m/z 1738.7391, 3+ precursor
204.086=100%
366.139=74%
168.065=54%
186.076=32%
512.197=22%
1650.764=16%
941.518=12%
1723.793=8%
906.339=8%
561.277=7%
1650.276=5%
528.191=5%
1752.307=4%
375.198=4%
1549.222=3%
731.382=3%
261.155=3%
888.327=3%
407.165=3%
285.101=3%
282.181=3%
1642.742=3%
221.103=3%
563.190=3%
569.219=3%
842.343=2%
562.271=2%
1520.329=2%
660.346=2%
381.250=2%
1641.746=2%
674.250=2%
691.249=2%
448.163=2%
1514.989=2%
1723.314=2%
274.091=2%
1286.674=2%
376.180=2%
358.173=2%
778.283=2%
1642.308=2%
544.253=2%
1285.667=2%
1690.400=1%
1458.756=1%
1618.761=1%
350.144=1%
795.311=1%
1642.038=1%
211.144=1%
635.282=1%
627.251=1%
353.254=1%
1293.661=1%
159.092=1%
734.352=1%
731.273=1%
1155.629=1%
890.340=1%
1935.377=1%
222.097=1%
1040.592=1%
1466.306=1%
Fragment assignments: -
Proposed peptide: no reliable match

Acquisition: The protease here was trypsin. Note that fragmentation was by HCD.